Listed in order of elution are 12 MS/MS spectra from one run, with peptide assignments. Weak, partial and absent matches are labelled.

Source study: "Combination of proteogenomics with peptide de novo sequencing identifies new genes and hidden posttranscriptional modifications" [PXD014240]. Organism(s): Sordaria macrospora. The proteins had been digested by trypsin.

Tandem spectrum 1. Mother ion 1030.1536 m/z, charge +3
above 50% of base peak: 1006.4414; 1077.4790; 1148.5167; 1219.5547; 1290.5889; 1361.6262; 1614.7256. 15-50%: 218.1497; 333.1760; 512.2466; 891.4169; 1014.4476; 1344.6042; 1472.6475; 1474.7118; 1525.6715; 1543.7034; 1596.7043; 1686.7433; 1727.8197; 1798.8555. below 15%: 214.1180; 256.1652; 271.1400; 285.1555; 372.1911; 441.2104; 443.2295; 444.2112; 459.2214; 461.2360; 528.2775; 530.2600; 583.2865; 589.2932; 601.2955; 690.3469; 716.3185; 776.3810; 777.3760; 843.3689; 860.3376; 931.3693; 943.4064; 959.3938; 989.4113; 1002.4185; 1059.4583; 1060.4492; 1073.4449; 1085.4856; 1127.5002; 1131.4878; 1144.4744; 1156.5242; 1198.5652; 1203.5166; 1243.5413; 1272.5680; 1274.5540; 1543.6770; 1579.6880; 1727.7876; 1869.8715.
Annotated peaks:
m/z 218.1497: y2
m/z 333.1760: y3
m/z 461.2360: y4
m/z 589.2932: y5
m/z 690.3469: y6
m/z 777.3760: y7
m/z 891.4169: y8
m/z 1006.4414: y9
m/z 1077.4790: y10
m/z 1148.5167: y11
m/z 1219.5547: y12
m/z 1290.5889: y13
m/z 1361.6262: y14
m/z 1474.7118: y15
m/z 271.1400: b3
m/z 372.1911: b4
m/z 459.2214: b5
m/z 530.2600: b6
m/z 601.2955: b7
m/z 716.3185: b8
m/z 959.3938: b10
m/z 1344.6042: b13
m/z 1472.6475: b14
m/z 1543.7034: b15
m/z 1614.7256: b16
m/z 1727.8197: b17
m/z 1798.8555: b18
m/z 1869.8715: b19
m/z 444.2112: y4-NH3
m/z 989.4113: y9-NH3
m/z 1059.4583: y10-H2O
m/z 1060.4492: y10-NH3
m/z 1131.4878: y11-NH3
m/z 1272.5680: y13-H2O
m/z 441.2104: b5-H2O
m/z 512.2466: b6-H2O
m/z 583.2865: b7-H2O
m/z 1525.6715: b15-H2O
m/z 1596.7043: b16-H2O
m/z 214.1180: internal AAA
m/z 256.1652: internal AAI
m/z 285.1555: internal AAAA
Candidates, best first: {"AAQTSAADQDQKEQAAIAAAAADNSTQQN[Deamidated]AK": "99%"}
Molecular formula: C123H202N40O53 | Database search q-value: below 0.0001 | Measured neutral mass: 3087.439 Da | Residues whose order the peaks leave open: A1-Q3, Q9-D10, Q11-E13, A30-K31

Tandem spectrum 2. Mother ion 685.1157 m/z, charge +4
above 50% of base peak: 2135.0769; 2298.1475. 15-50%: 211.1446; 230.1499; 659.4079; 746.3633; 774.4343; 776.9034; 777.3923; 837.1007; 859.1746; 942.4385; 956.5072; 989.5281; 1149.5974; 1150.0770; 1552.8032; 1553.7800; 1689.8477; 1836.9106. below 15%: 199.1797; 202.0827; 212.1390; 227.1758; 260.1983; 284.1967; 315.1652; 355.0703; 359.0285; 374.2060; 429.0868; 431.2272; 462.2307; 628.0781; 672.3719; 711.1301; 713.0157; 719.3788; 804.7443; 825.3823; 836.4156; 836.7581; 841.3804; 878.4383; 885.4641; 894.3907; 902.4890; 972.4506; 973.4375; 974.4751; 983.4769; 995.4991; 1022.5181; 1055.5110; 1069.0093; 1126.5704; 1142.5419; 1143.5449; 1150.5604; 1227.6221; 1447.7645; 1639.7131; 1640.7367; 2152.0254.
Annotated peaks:
m/z 260.1983: y2
m/z 659.4079: y6
m/z 774.4343: y7
m/z 902.4890: y8
m/z 989.5281: y9
m/z 1126.5704: y10
m/z 1227.6221: y11
m/z 1552.8032: y14
m/z 776.9034: y14^2+
m/z 1689.8477: y15
m/z 1836.9106: y16
m/z 2135.0769: y19
m/z 2298.1475: y20
m/z 1149.5974: y20^2+
m/z 836.7581: y22^3+
m/z 230.1499: b2
m/z 746.3633: b20^3+
m/z 885.4641: y8-NH3
m/z 719.3788: y13-H2O^2+
m/z 836.4156: y15-H2O^2+
m/z 974.4751: y17-NH3^2+
m/z 212.1390: b2-H2O
m/z 199.1797: internal LL-CO
m/z 211.1446: internal PI
m/z 227.1758: internal LL
m/z 374.2060: internal PIY
m/z 431.2272: internal PIYG
m/z 462.2307: internal YGLQ
m/z 672.3719: internal PIYGLQ
Candidates, best first: {"TKPIYGLQFHPEVTHSQN[Deamidated]GTQLLK": "99%"}
Molecular formula: C124H193N33O37 | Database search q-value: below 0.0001 | Measured neutral mass: 2736.434 Da | Residues whose order the peaks leave open: T1-K2, P3-I4, G6-Q8, P11-V13, G19-T20, Q21-L22, L23-K24

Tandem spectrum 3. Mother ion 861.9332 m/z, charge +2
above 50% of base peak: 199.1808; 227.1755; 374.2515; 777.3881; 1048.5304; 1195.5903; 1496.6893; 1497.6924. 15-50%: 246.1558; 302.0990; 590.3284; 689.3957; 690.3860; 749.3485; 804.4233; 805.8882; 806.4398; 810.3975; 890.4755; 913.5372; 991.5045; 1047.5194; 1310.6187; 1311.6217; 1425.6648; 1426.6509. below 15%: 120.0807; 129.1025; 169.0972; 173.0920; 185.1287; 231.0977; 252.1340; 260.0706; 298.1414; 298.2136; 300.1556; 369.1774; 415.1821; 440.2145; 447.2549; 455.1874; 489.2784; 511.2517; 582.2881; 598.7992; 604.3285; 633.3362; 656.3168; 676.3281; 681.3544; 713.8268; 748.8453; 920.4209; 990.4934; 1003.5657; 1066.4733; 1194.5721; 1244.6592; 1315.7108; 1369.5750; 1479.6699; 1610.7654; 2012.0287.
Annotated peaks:
m/z 374.2515: y3
m/z 489.2784: y4
m/z 590.3284: y5
m/z 689.3957: y6
m/z 804.4233: y7
m/z 990.4934: y8
m/z 1047.5194: y9
m/z 227.1755: b2
m/z 298.2136: b3
m/z 129.1025: y1-H2O
m/z 199.1808: a2
m/z 300.1556: internal LAD
m/z 302.0990: internal ADD
m/z 415.1821: internal LADD
m/z 120.0807: imm. F
m/z 991.5045: y8 iso1
m/z 1048.5304: y9 iso1
Candidates, best first: {"ILADDFGWDVTDARK with an M+1 precursor": "99%"}
Molecular formula: C77H116N20O25 | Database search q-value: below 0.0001 | Measured neutral mass: 1721.852 Da (M+1 peak) | Residues whose order the peaks leave open: D4-F6, A13-K15

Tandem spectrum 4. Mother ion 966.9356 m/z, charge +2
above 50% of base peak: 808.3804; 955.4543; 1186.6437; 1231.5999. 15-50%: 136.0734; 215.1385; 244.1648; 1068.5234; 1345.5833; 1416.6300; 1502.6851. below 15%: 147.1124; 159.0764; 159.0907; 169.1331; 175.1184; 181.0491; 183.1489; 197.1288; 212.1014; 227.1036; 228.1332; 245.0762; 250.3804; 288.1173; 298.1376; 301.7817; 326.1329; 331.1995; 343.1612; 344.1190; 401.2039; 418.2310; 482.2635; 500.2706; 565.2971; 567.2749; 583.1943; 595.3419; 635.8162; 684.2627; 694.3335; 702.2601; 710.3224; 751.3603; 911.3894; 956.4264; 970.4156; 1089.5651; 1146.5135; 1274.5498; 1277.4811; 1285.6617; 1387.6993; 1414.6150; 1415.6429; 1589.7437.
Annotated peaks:
m/z 147.1124: y1
m/z 244.1648: y2
m/z 331.1995: y3
m/z 418.2310: y4
m/z 565.2971: y5
m/z 694.3335: y6
m/z 751.3603: y7
m/z 808.3804: y8
m/z 955.4543: y9
m/z 1068.5234: y10
m/z 1231.5999: y11
m/z 1387.6993: y13
m/z 1589.7437: y15
m/z 344.1190: b4
m/z 702.2601: b8
m/z 401.2039: y4-NH3
m/z 684.2627: b8-H2O
m/z 136.0734: imm. Y
Candidates, best first: {"GGNDSN[Deamidated]GVYLFGGEFSSPK": "90%"}
Molecular formula: C85H121N21O31 | Measured neutral mass: 1931.857 Da | Residues whose order the peaks leave open: G1-D4, S5-N6, G7-V8

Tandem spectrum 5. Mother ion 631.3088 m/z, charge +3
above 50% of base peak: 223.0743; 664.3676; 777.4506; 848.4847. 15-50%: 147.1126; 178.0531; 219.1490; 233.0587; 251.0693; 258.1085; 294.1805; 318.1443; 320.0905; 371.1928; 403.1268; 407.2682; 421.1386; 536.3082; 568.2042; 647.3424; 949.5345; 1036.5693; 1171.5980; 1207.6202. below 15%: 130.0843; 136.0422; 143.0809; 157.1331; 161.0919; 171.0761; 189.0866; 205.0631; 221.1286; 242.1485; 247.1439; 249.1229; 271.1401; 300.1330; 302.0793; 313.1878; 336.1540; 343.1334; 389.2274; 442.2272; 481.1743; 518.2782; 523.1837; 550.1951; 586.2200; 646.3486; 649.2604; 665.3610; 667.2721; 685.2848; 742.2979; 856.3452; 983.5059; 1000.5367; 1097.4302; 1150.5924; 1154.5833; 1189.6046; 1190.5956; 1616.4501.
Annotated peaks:
m/z 147.1126: y1
m/z 294.1805: y2
m/z 407.2682: y3
m/z 536.3082: y4
m/z 664.3676: y5
m/z 777.4506: y6
m/z 389.2274: y6^2+
m/z 848.4847: y7
m/z 949.5345: y8
m/z 1036.5693: y9
m/z 1150.5924: y10
m/z 1207.6202: y11
m/z 251.0693: b2
m/z 586.2200: b5
m/z 685.2848: b6
m/z 742.2979: b7
m/z 856.3452: b8
m/z 130.0843: y1-NH3
m/z 646.3486: y5-H2O
m/z 647.3424: y5-NH3
m/z 1189.6046: y11-H2O
m/z 1190.5956: y11-NH3
m/z 233.0587: b2-H2O
m/z 320.0905: b3-H2O
m/z 421.1386: b4-H2O
m/z 568.2042: b5-H2O
m/z 667.2721: b6-H2O
m/z 136.0422: a1
m/z 223.0743: a2
m/z 161.0919: internal ST-CO
m/z 171.0761: internal ST-H2O
m/z 189.0866: internal ST
m/z 219.1490: internal FV-CO
m/z 221.1286: internal TF-CO
m/z 242.1485: internal IQ
m/z 247.1439: internal FV
m/z 249.1229: internal TF
m/z 258.1085: internal QE
m/z 271.1401: internal VGN
m/z 313.1878: internal AIQ
m/z 318.1443: internal STF-H2O
m/z 336.1540: internal STF
m/z 371.1928: internal IQE
m/z 442.2272: internal AIQE
Candidates, best first: {"M[Dioxidation]SSTFVGNSTAIQELFK": "90%"}
Molecular formula: C82H130N20O29S | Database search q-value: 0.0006 | Measured neutral mass: 1890.905 Da | Residues whose order the peaks leave open: M1-S2, S3-F5

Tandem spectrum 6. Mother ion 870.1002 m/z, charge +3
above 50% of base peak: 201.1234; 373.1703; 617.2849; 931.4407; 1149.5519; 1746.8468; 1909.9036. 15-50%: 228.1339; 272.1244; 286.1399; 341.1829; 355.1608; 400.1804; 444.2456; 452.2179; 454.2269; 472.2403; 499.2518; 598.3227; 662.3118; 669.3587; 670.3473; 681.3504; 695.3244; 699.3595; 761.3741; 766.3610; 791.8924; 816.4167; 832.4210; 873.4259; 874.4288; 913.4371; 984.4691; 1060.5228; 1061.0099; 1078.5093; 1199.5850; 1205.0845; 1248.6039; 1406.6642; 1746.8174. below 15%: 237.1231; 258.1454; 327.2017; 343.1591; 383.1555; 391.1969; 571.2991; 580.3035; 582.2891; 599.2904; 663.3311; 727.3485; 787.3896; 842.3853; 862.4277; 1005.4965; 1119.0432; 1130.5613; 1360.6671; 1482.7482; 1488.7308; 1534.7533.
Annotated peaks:
m/z 237.1231: y2
m/z 617.2849: y5
m/z 787.3896: y7
m/z 874.4288: y8
m/z 931.4407: y9
m/z 1078.5093: y10
m/z 1149.5519: y11
m/z 1248.6039: y12
m/z 1406.6642: y14
m/z 1534.7533: y15
m/z 1746.8468: y17
m/z 1909.9036: y18
m/z 201.1234: b2
m/z 258.1454: b3
m/z 373.1703: b4
m/z 472.2403: b5
m/z 699.3595: b7
m/z 862.4277: b8
m/z 1360.6671: b13
m/z 913.4371: y9-H2O
m/z 816.4167: y16-H2O^2+
m/z 1060.5228: y20-NH3^2+
m/z 355.1608: b4-H2O
m/z 454.2269: b5-H2O
m/z 582.2891: b6-H2O
m/z 681.3504: b7-H2O
m/z 444.2456: a5
m/z 228.1339: internal VQ
m/z 272.1244: internal GDV
m/z 286.1399: internal LGD
m/z 327.2017: internal VQV
m/z 341.1829: internal PDK
m/z 343.1591: internal DVQ
m/z 391.1969: internal QVY
m/z 400.1804: internal GDVQ
m/z 499.2518: internal PDKGT
m/z 598.3227: internal PDKGTV
Candidates, best first: {"SLGDVQVYPDKGTVAFGSGLHGWAF": "99%"}
Molecular formula: C121H174N30O35 | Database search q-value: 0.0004 | Measured neutral mass: 2607.279 Da | Residues whose order the peaks leave open: S1-L2, Q6-V7, P9-D10, G12-T13, G19-L20, H21-W23, A24-F25

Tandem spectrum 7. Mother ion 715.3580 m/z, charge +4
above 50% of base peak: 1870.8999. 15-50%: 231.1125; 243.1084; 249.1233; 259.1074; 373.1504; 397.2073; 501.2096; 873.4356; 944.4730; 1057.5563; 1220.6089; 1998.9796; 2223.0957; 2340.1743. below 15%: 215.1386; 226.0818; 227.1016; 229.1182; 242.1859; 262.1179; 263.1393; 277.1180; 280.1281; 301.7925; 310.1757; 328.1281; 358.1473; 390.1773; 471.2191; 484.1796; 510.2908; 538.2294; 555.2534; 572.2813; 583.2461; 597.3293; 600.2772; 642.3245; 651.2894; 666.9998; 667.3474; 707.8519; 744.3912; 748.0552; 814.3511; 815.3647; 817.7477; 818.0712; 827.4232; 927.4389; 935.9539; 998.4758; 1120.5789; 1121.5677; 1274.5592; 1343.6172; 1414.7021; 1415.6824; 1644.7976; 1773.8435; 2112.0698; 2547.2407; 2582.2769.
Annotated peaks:
m/z 310.1757: y2
m/z 397.2073: y3
m/z 510.2908: y4
m/z 597.3293: y5
m/z 744.3912: y6
m/z 873.4356: y7
m/z 944.4730: y8
m/z 1057.5563: y9
m/z 1220.6089: y10
m/z 1414.7021: y12
m/z 707.8519: y12^2+
m/z 1644.7976: y14
m/z 1773.8435: y15
m/z 1870.8999: y16
m/z 935.9539: y16^2+
m/z 1998.9796: y17
m/z 666.9998: y17^3+
m/z 2112.0698: y18
m/z 2340.1743: y20
m/z 2582.2769: y22
m/z 277.1180: b2
m/z 927.4389: y8-NH3
m/z 2223.0957: y19-H2O
m/z 259.1074: b2-H2O
m/z 373.1504: b3-H2O
m/z 501.2096: b4-H2O
m/z 600.2772: b5-H2O
m/z 249.1233: a2
m/z 227.1016: internal PE
m/z 229.1182: internal VE
m/z 242.1859: internal IK
m/z 243.1084: internal NQ
m/z 262.1179: internal FN
m/z 358.1473: internal GHY
m/z 390.1773: internal FNQ
m/z 471.2191: internal NQVE
m/z 651.2894: internal PEMVGH
Candidates, best first: {"EFNQVEIKPEMVGHYLAEFSISYK": "99%"}
Molecular formula: C132H196N30O39S | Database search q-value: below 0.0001 | Measured neutral mass: 2857.403 Da | Residues whose order the peaks leave open: E1-F2, N3-Q4, V5-E6, M11-V12, G13-H14, Y23-K24

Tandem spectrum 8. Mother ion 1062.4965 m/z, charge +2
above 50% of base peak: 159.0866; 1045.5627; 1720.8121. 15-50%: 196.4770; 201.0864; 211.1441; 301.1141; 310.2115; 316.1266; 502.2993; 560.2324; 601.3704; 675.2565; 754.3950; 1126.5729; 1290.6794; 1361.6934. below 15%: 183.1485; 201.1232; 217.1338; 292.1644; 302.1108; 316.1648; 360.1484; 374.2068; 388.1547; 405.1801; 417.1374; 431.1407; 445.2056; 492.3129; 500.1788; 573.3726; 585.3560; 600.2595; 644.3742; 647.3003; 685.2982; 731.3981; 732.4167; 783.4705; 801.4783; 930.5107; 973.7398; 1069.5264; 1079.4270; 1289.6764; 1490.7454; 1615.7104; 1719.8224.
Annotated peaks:
m/z 405.1801: y3
m/z 1079.4270: y9
m/z 292.1644: b2
m/z 502.2993: b4
m/z 601.3704: b5
m/z 801.4783: b7
m/z 1045.5627: b9
m/z 1289.6764: b11
m/z 1719.8224: b15
m/z 201.0864: y2-H2O
m/z 783.4705: b7-H2O
m/z 573.3726: a5
m/z 310.2115: internal PIV
m/z 316.1648: internal PFA
m/z 374.2068: internal YPI
m/z 417.1374: internal DDW
m/z 431.1407: internal AEDD
m/z 445.2056: internal PFAE
m/z 560.2324: internal PFAED
m/z 675.2565: internal PFAEDD
m/z 1290.6794: b11 iso1
Candidates, best first: {"KYPIVSIEDPFAEDDWEA": "90%"}
Molecular formula: C98H138N20O33 | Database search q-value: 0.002 | Measured neutral mass: 2122.978 Da | Residues whose order the peaks leave open: K1-Y2, P3-I4, S6-I7, E8-D9, P10-F11, A12-D15, W16-A18

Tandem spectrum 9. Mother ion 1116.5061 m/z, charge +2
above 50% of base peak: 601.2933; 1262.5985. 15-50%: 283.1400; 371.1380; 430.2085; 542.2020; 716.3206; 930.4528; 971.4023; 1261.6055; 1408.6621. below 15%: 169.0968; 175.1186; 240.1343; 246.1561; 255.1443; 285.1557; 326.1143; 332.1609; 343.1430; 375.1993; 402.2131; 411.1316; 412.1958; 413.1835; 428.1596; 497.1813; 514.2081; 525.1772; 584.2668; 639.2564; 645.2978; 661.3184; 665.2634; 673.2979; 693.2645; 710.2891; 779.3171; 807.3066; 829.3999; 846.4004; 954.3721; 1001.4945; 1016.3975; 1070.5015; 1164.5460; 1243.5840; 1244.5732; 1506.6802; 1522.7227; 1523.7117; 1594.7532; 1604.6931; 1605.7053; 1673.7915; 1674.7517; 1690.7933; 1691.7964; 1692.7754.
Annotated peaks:
m/z 175.1186: y1
m/z 246.1561: y2
m/z 375.1993: y3
m/z 601.2933: y5
m/z 716.3206: y6
m/z 829.3999: y7
m/z 930.4528: y8
m/z 1001.4945: y9
m/z 1164.5460: y10
m/z 1261.6055: y11
m/z 1408.6621: y12
m/z 1522.7227: y13
m/z 1690.7933: y15
m/z 371.1380: b3
m/z 428.1596: b4
m/z 542.2020: b5
m/z 639.2564: b6
m/z 710.2891: b7
m/z 971.4023: b9
m/z 584.2668: y5-NH3
m/z 1243.5840: y11-H2O
m/z 1244.5732: y11-NH3
m/z 1673.7915: y15-NH3
m/z 411.1316: b4-NH3
m/z 525.1772: b5-NH3
m/z 693.2645: b7-NH3
m/z 807.3066: b8-NH3
m/z 954.3721: b9-NH3
m/z 343.1430: a3
m/z 514.2081: a5
m/z 169.0968: internal PA
m/z 283.1400: internal NPA
m/z 285.1557: internal LGN
m/z 332.1609: internal PYA
m/z 430.2085: internal PANF
m/z 661.3184: internal PYATID
m/z 1262.5985: y11 iso1
m/z 1691.7964: y15 iso1
Candidates, best first: {"C[Carbamidomethyl]N[Ammonia-loss]LGNPANFPYATIDPEEAR": "75%"}
Measured neutral mass: 2230.998 Da

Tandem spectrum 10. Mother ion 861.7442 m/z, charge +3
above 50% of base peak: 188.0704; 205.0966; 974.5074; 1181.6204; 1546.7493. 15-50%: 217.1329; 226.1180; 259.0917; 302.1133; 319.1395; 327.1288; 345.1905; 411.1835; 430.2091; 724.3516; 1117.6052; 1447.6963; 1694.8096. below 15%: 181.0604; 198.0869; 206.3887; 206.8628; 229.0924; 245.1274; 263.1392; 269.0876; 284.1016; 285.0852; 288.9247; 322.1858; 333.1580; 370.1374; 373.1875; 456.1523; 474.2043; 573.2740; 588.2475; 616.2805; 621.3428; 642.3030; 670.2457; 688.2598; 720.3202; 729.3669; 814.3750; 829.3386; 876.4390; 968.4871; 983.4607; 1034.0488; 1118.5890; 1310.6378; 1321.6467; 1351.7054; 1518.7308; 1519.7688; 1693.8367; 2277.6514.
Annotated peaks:
m/z 205.0966: y1
m/z 319.1395: y2
m/z 226.1180: b3
m/z 373.1875: b4
m/z 430.2091: b5
m/z 974.5074: b9
m/z 1447.6963: b13
m/z 724.3516: b13^2+
m/z 1546.7493: b14
m/z 1693.8367: b15
m/z 302.1133: y2-NH3
m/z 688.2598: y7-NH3
m/z 642.3030: b12-NH3^2+
m/z 345.1905: a4
m/z 327.1288: internal PDN
Candidates, best first: {"AGPFGQLFRPDNFVFGQSGAGNNW": "90%"}
Molecular formula: C119H163N33O33 | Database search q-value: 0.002 | Measured neutral mass: 2582.211 Da | Residues whose order the peaks leave open: A1-P3, Q6-R9, P10-F13, G16-N22

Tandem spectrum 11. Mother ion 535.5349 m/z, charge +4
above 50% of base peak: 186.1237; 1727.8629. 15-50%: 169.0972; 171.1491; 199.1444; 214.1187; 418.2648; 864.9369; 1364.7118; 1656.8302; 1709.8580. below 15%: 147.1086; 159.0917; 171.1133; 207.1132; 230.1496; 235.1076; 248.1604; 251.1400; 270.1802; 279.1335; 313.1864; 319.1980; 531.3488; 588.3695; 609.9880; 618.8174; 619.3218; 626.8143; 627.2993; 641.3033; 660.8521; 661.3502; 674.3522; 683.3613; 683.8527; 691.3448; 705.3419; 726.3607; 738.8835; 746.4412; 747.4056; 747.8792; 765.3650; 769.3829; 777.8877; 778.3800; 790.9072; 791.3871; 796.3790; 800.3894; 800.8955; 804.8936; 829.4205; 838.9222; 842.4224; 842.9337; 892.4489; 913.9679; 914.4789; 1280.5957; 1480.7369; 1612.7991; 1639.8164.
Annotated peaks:
m/z 248.1604: y2
m/z 319.1980: y3
m/z 418.2648: y4
m/z 531.3488: y5
m/z 588.3695: y6
m/z 746.4412: y8
m/z 1656.8302: y15
m/z 1727.8629: y16
m/z 913.9679: y17^2+
m/z 214.1187: b2
m/z 313.1864: b3
m/z 1280.5957: b11
m/z 230.1496: y2-H2O
m/z 1639.8164: y15-NH3
m/z 1709.8580: y16-H2O
m/z 186.1237: a2
m/z 171.1133: internal VA
m/z 171.1491: internal VV-CO
m/z 199.1444: internal VV
m/z 207.1132: internal AY-CO
m/z 235.1076: internal AY
m/z 270.1802: internal VVA
m/z 159.0917: imm. W
Candidates, best first: {"NVVVAYEPIWAIGTGLVATK with a calcium ion in place of two protons (+37.947 Da) (unlocalised)": "90%"}
Measured neutral mass: 2138.110 Da

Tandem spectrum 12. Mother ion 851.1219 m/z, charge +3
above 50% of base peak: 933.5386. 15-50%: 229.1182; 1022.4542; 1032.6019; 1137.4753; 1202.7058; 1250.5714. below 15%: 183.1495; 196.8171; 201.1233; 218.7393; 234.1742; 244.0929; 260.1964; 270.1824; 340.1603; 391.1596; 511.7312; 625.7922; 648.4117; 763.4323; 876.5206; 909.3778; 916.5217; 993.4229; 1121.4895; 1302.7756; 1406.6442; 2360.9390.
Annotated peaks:
m/z 260.1964: y2
m/z 648.4117: y5
m/z 763.4323: y6
m/z 876.5206: y7
m/z 933.5386: y8
m/z 1032.6019: y9
m/z 1202.7058: y11
m/z 229.1182: b2
m/z 1137.4753: b11
m/z 1250.5714: b12
m/z 1406.6442: b14
m/z 916.5217: y8-NH3
m/z 201.1233: a2
m/z 244.0929: internal DQ
m/z 270.1824: internal IVG
m/z 340.1603: internal PAGN
m/z 391.1596: internal DQF
Candidates, best first: {"VEPID[Dehydrated]DM[Oxidation]PAGNIVGLVGIDQFLLK": "20%", "VEPIDD[Dehydrated]M[Oxidation]PAGNIVGLVGIDQFLLK": "20%"}
Measured neutral mass: 2550.344 Da